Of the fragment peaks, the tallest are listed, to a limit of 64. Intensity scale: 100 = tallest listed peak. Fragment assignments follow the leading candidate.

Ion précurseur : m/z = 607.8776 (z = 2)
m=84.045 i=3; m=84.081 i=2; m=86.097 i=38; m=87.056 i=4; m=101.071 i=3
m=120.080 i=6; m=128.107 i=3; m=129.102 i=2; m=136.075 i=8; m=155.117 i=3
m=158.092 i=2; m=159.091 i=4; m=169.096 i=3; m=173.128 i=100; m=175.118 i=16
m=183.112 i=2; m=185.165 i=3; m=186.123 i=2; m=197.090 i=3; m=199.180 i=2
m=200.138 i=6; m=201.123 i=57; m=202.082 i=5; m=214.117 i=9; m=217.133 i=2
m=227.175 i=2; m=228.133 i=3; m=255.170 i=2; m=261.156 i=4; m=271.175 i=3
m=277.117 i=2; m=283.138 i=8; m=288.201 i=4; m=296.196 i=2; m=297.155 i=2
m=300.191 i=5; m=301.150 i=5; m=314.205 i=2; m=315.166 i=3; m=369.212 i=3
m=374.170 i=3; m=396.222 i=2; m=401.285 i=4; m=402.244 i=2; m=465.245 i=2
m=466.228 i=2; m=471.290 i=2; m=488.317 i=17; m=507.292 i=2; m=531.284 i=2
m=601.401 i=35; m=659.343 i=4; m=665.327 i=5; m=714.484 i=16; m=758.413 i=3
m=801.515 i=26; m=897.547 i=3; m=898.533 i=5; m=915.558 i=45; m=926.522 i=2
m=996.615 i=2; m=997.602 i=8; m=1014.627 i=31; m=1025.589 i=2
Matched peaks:
- 175.12: y1
- 288.20: y2
- 401.29: y3
- 488.32: y4
- 601.40: y5
- 714.48: y6
- 801.52: y7
- 915.56: y8
- 1014.63: y9
- 201.12: b2
- 300.19: b3
- 158.09: y1-NH3
- 271.18: y2-NH3
- 471.29: y4-NH3
- 897.55: y8-H2O
- 898.53: y8-NH3
- 996.62: y9-H2O
- 997.60: y9-NH3
- 183.11: b2-H2O
- 396.22: b4-H2O
- 173.13: a2
- 186.12: VN-CO internal
- 199.18: II-CO internal
- 202.08: NS internal
- 214.12: VN internal
- 227.18: II internal
- 283.14: VNS-H2O internal
- 296.20: SII-H2O internal
- 297.16: NSI-H2O internal
- 301.15: VNS internal
- 314.21: SII internal
- 315.17: NSI internal
- 86.10: imm L/I
- 87.06: imm N
Best hit: SIVNSIISLIR 0.99
Chemical formula: C54H99N15O16; Calculated monoisotopic mass: 1213.7394 Da; Precursor mass error: +1.0 ppm; Intensity explained: 83%; Cleavages seen: 9 of 10; Protein: Gamma-coat protein (PTTT1_LOCUS44945, A0A8J9T4H5); Protein positions: 443-453; Species: Phaeodactylum tricornutum; Observed mass: 1213.741 Da; Residues the ladder does not order: S1-I2
Further peaks fit a co-eluting peptide: ISM[+15.9949]LAVVGYLVQEAGVR [z=3] - y4 402.24, y5 531.28, y6 659.34, y7 758.41

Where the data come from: Origin (species): Phaeodactylum tricornutum. Sample conditions: material: cells. Digestion: trypsin. Instrument for these spectra: Q Exactive Plus.